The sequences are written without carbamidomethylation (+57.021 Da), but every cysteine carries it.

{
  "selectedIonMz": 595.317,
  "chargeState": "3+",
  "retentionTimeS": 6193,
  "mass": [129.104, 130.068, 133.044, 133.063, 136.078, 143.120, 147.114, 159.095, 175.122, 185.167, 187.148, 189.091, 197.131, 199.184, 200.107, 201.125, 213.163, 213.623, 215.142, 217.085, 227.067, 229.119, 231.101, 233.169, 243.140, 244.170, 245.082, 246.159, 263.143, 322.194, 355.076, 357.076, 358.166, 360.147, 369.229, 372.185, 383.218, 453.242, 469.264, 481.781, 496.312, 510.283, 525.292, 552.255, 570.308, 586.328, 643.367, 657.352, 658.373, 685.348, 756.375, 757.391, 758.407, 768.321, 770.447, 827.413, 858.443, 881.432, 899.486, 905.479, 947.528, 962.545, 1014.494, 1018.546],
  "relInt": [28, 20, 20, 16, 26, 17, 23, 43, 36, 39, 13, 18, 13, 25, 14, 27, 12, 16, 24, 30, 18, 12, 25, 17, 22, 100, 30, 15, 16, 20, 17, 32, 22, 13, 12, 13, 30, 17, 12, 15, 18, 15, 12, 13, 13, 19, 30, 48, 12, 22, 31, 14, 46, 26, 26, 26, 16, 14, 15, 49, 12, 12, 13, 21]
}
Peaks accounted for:
147.114: y1
244.170: y2
586.328: y5
657.352: y6
770.447: y7
899.486: y8
213.163: b2
570.308: b5
1014.494: b8
129.104: y1-18
827.413: y14-17(2+)
185.167: a2
358.166: internal DEL
159.095: immonium W
Sequence: LVDELEWEIAQVDPK
Conf.: 0.99
Modifications: none
Formula: C81H126N18O27
Explained intensity: 30%
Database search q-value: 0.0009
Protein match: Protein canopy homolog 2 (CNPY2, Q9Y2B0)
Residues: 34-48
Protein's organism: Homo sapiens
Measured neutral mass: 1782.929 Da
Order not fixed by the main ion series: L1-V2, D3-L5, E6-W7, Q11-D13

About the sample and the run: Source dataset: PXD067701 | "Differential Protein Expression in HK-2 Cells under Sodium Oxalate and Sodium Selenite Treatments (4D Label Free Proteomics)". The specimen is from Homo sapiens. Conditions of this sample: strain: HK-2; material: cells. Digestion: trypsin. Note that the data were acquired on Q Exactive with HCD fragmentation.